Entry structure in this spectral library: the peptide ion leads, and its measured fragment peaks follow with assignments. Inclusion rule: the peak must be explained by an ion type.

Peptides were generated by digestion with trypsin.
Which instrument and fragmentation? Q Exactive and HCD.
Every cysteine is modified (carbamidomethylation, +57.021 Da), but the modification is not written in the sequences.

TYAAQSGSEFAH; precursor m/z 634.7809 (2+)
[237.1229,999] = a2
[265.1176,484] = b2
[156.0766,315] = y1
[336.1537,242] = b3
[136.0756,175] = immonium Y
[110.0715,155] = immonium H
[1004.4440,148] = y10
[734.3085,147] = y7
[227.1135,121] = y2
[374.1820,118] = y3
[845.3350,104] = y8-NH3
[209.1042,99] = y2-H2O
[933.3955,98] = y9
[647.2728,75] = y6
[200.1026,56] = int(AQ)
[235.1059,51] = int(YA)
[115.0869,50] = int(AA-CO)
[120.0810,48] = immonium F
[422.6824,47] = y8-H2O^2
[143.0817,42] = int(AA)
[503.2263,41] = y4
[216.0975,41] = int(QS)
[590.2606,39] = y5
[207.1123,34] = int(YA-CO)
[318.1433,34] = b3-H2O
[199.0713,34] = int(SE-H2O)
[844.3469,34] = y8-H2O
[271.1391,33] = int(AAQ)
[287.1365,28] = int(AQS)
[364.1510,23] = int(SEF)
[219.1128,21] = int(FA)
[862.3729,21] = y8
[629.2640,21] = y6-H2O
[247.1047,20] = b2-H2O
[987.4168,20] = y10-NH3
[217.0811,20] = int(SE)
ID confidence: 99%

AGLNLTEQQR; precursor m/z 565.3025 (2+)
[661.3240,999] = y5
[888.4510,513] = y7
[774.4109,427] = y6
[560.2768,352] = y4
[175.1188,303] = y1
[228.1342,270] = int(LN)
[431.2339,181] = y3
[200.1384,171] = int(LN-CO)
[871.4205,163] = y7-NH3
[242.1495,133] = b3
[356.1913,131] = b4
[143.1178,113] = int(GL-CO)
[171.1128,113] = int(GL)
[339.1660,93] = b4-NH3
[158.0921,79] = y1-NH3
[303.1761,76] = y2
[129.0653,74] = b2
[285.1534,73] = int(GLN)
[756.3961,64] = y6-H2O
[469.2759,64] = b5
[644.3027,45] = y5-NH3
[870.4390,44] = y7-H2O
ID confidence: 99%

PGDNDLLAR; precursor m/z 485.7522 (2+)
[873.4407,999] = y8
[472.3234,439] = y4
[175.1187,360] = y1
[701.3918,309] = y6
[816.4195,280] = y7
[155.0815,223] = b2
[199.1802,202] = int(LL-CO)
[359.2397,172] = y3
[246.1551,167] = y2
[127.0864,156] = a2
[270.1081,142] = b3
[587.3519,128] = y5
[499.1782,87] = b5
[856.4171,85] = y8-NH3
[227.1745,70] = int(LL)
[229.1289,54] = y2-NH3
[384.1520,53] = b4
[185.1280,53] = int(LA)
[158.0922,51] = y1-NH3
[342.2114,46] = y3-NH3
[482.1490,44] = b5-NH3
[684.3719,41] = y6-NH3
[157.1334,40] = int(LA-CO)
[112.0865,31] = immonium R-NH3
[356.1538,29] = a4
[230.0753,27] = int(DN)
[402.1231,26] = int(GDND)
ID confidence: 99%